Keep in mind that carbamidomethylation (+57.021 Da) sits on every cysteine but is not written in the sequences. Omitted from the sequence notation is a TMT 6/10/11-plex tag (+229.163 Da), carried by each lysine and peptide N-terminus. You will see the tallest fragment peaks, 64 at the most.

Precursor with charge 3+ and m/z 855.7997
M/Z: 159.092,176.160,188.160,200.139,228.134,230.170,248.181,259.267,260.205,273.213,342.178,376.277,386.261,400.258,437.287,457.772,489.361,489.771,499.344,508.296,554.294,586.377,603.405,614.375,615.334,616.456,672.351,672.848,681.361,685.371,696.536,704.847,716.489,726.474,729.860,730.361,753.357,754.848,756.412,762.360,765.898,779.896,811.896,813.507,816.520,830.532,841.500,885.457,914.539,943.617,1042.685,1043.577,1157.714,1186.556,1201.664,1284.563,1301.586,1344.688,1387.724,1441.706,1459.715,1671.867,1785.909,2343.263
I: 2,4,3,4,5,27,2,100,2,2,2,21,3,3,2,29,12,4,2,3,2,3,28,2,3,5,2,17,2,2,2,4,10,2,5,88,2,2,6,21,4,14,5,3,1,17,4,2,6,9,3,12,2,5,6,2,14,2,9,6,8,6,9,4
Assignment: M(ox)KEDEWDDVININLK (prob. 99%)
Mods: oxidation on M1
Theoretical neutral mass: 2564.3765 Da
Precursor mass error: +0.3 ppm
Intensity explained: 37%
Bonds covered: 10 of 14
Observed mass: 2564.377 Da
Stretches of unproven order: M1-D4, W6-D7
Annotation: y3 (603.405); cleaved tag (230.170); y1 (376.277); b8++ (762.360); y5 (830.532); y2 (489.361); b5-CH4SO (1043.577); y4 (716.489); b11-CH4SO (1785.909); y6 (943.617); b8-CH4SO (1459.715); b10-CH4SO (1671.867); b4-CH4SO (914.539); b9++ (811.896); b7++ (704.847); b4++ (489.771); y3-NH3 (586.377); y5-NH3 (813.507); y7 (1042.685); b5++ (554.294); b7-CH4SO (1344.688); b8-H2O++ (753.357); int NIN (342.178); y8 (1157.714); immonium W (159.092)

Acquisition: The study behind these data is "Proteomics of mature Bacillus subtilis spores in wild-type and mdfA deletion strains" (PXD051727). The sample comes from Bacillus subtilis PY79. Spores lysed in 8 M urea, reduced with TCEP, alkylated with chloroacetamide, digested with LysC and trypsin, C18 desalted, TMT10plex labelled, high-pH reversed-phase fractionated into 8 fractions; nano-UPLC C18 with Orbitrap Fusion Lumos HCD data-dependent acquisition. Enzymatic digestion was performed using trypsin.